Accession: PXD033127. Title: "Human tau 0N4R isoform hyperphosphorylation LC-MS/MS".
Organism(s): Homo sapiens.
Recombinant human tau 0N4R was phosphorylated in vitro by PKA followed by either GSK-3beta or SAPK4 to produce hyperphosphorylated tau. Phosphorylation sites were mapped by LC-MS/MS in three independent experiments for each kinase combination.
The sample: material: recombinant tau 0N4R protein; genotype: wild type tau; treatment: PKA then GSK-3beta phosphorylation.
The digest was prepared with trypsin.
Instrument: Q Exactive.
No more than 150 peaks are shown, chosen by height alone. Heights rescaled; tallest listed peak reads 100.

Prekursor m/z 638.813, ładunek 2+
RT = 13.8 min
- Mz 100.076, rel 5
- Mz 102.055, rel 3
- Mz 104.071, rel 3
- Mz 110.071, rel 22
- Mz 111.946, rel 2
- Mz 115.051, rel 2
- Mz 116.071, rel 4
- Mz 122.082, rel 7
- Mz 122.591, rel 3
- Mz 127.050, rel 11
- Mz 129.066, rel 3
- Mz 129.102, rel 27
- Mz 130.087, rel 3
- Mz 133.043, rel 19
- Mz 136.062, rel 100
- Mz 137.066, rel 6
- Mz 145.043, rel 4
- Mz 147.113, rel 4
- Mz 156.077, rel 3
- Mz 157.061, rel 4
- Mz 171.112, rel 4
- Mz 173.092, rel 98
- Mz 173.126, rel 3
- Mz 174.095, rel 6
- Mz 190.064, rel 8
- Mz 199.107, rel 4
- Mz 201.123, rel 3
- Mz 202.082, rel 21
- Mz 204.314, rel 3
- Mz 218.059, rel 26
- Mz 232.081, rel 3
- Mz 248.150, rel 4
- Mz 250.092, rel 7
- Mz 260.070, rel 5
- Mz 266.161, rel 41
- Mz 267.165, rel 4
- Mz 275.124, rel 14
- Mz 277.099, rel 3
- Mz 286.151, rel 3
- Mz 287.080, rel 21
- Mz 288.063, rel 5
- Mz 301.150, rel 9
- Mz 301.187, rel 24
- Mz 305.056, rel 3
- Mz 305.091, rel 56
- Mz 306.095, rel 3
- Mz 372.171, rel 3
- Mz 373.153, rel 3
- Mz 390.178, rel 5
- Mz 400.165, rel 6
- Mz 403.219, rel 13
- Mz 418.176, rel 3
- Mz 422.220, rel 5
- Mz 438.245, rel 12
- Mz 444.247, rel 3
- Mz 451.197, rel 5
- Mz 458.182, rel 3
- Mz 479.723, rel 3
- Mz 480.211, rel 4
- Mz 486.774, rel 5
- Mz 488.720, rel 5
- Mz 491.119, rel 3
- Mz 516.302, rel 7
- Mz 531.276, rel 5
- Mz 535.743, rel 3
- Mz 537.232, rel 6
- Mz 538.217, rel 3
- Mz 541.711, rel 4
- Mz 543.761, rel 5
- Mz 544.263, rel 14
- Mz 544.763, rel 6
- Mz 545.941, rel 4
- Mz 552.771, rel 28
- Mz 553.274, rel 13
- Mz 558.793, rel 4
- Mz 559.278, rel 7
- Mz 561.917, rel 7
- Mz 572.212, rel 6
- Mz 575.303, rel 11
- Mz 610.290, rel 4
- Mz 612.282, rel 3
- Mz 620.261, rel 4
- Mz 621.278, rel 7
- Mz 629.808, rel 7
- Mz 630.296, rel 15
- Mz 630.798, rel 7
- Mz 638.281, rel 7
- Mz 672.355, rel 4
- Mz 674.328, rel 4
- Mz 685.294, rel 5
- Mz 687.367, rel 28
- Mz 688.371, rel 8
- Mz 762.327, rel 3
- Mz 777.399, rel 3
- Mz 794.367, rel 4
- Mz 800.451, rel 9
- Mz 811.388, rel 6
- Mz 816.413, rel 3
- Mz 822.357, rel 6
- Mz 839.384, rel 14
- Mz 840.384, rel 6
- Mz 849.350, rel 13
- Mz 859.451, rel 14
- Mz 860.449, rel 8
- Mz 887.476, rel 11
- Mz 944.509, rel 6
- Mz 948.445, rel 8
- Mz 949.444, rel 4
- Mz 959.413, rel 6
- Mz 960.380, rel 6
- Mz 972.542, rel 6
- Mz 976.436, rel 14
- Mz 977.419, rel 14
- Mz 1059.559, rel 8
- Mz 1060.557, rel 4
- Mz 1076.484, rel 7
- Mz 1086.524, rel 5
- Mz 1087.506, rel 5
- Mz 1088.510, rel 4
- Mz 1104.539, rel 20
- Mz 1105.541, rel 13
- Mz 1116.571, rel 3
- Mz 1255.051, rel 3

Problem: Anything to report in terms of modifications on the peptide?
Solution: Yes, as follows: carbamidomethylation on C1.

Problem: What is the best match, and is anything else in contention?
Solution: C[Carbamidomethyl]GSLGNIHHKPG
Match confidence: 99%

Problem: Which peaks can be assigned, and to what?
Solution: imm H (110.071), a1 (133.043), int(LG) (171.112), y2 (173.092), int(SL-CO) (173.126), y2 13C (174.095), a2 (190.064), int(SL) (201.123), b2 (218.059), int(HK) (266.161), int(HK) 13C (267.165), int(HH) (275.124), a3 (277.099), b3-H2O (287.080), y3 (301.187), b3 (305.091), b3 13C (306.095), a4 (390.178), b4-H2O (400.165), int(HHK) (403.219), b4 (418.176), y4 (438.245), b9-H2O²⁺ (479.723), b9-NH3²⁺ (480.211), y9²⁺ (486.774), b9²⁺ (488.720), int(IHHK) (516.302), b10-H2O²⁺ (543.761), b10-NH3²⁺ (544.263), b10-NH3²⁺ 13C (544.763), b10²⁺ (552.771), b10²⁺ 13C (553.274), y11²⁺ (558.793), b6-NH3 (572.212), y5 (575.303), p-H2O²⁺ (629.808), p-NH3²⁺ (630.296), p-NH3²⁺ 13C (630.798), b7-NH3 (685.294), a8 (811.388), b8-NH3 (822.357), b8 (839.384), b8 13C (840.384), y8 (859.451), y8 13C (860.449), a9 (948.445), a9 13C (949.444), b9-NH3 (959.413), y9 (972.542), b9 (976.436), y10 (1059.559), y10 13C (1060.557), b10-H2O (1086.524), b10-NH3 (1087.506), b10-NH3 13C (1088.510), b10 (1104.539), b10 13C (1105.541)